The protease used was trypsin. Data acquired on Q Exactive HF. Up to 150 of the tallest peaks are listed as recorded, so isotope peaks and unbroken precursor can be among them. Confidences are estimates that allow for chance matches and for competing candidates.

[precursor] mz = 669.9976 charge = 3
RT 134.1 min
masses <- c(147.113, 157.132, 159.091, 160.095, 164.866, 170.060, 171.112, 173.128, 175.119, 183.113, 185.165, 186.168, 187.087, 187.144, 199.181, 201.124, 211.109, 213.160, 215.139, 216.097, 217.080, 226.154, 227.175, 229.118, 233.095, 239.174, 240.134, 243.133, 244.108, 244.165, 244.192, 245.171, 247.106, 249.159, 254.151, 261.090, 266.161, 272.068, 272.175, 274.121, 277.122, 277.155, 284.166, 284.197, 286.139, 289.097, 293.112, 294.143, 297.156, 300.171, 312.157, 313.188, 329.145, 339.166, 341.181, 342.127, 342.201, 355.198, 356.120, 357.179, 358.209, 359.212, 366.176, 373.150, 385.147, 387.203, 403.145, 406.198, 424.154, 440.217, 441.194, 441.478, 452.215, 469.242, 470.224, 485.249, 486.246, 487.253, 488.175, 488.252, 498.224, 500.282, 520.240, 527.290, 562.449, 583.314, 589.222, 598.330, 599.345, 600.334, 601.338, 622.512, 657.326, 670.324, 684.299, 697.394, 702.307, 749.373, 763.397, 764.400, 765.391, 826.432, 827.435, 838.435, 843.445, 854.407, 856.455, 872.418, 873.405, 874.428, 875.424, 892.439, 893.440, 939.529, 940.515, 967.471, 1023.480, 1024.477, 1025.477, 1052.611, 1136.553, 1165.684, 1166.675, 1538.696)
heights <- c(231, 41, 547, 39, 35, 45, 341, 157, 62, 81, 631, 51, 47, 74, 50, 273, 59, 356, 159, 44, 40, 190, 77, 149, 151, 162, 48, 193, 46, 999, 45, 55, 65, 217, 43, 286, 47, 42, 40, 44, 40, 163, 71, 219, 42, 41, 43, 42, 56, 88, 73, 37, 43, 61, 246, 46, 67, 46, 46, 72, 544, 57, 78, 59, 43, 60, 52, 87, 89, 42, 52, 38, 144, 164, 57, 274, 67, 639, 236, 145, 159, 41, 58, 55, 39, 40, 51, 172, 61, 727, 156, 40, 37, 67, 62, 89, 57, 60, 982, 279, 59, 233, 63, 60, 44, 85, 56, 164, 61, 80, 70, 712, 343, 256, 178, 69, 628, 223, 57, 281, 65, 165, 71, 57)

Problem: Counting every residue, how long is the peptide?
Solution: 17 amino acid residues.

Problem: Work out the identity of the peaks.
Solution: 147.113 (y1+), 159.091 (immonium W), 160.095 (immonium W 13C), 171.112 (b2+), 187.144 (TL-CO internal), 199.181 (II-CO internal), 215.139 (TL internal), 217.080 (DT internal), 226.154 (y2-H2O+), 227.175 (II internal), 233.095 (ME-CO internal), 243.133 (LE internal), 244.108 (WG internal), 244.165 (y2+), 245.171 (y2+ 13C), 249.159 (YL-CO internal), 261.090 (ME internal), 272.175 (IW-CO internal), 277.155 (YL internal), 284.197 (b3+), 293.112 (EY internal), 300.171 (IW internal), 341.181 (y3-NH3+), 358.209 (y3+), 359.212 (y3+ 13C), 373.150 (WGE internal), 403.145 (GEDT internal), 406.198 (EYL internal), 424.154 (MEY internal), 469.242 (y4-H2O+), 470.224 (y4-NH3+), 487.253 (y4+), 488.175 (WGED internal), 488.252 (y4+ 13C), 520.240 (YLEN internal), 600.334 (y5+), 601.338 (y5+ 13C), 763.397 (y6+), 764.400 (y6+ 13C), 854.407 (b8-H2O+), 872.418 (b8+), 874.428 (y7-H2O+), 875.424 (y7-H2O+ 13C), 892.439 (y7+), 893.440 (y7+ 13C), 1023.480 (y8+), 1024.477 (y8+ 13C), 1025.477 (y8+ 13C2), 1136.553 (y9+), 1538.696 (y13+)

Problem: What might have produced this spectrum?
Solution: {"GIIWGEDTLMEYLENPK": "99%"}

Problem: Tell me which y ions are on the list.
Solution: y1, y2, y3, y4, y5, y6, y7, y8, y9 and y13.

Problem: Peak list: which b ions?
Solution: b2, b3 and b8.

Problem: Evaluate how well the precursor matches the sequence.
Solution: Compared with the calculated m/z (669.9959), the error amounts to +2.5 ppm.